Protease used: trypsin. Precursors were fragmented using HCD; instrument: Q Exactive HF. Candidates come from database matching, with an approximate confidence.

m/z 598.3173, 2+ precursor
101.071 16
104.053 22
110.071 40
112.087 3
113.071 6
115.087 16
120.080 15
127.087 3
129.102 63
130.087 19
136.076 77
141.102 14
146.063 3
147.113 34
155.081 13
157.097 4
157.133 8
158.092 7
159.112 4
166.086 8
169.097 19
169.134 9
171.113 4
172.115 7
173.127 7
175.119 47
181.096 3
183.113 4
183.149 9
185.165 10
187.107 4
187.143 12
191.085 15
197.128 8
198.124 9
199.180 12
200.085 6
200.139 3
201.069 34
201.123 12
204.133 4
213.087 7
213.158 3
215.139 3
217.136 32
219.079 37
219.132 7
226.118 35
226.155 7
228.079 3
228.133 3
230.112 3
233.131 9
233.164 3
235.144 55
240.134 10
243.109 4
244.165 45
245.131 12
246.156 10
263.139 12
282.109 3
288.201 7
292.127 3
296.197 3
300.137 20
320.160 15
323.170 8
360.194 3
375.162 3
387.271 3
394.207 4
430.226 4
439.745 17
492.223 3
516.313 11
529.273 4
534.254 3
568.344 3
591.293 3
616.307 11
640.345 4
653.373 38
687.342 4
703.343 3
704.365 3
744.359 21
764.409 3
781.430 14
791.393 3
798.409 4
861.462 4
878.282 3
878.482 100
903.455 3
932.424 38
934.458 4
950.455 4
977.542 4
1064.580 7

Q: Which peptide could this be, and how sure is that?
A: MSVPQHEVIR
Confidence: firm

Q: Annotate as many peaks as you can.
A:
878.482  y7
175.119  y1
110.071  immonium H
653.373  y5
219.079  b2
201.069  b2-H2O
104.053  immonium M
300.137  b3-H2O
439.745  y7 2+
101.071  immonium Q
191.085  a2
781.430  y6
516.313  y4
288.201  y2
158.092  y1-NH3
1064.580  y9
861.462  y7-NH3
977.542  y8
387.271  y3
492.223  internal PQHE
764.409  y6-NH3
112.087  immonium R-NH3

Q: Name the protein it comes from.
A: 6-phosphofructo-2-kinase domain-containing protein (PCOR1329_LOCUS53612, A0ABN9V112, Prorocentrum cordatum), residues 497 to 506.

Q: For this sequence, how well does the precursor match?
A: Since the calculated m/z is 598.3162, the error works out to +1.8 ppm.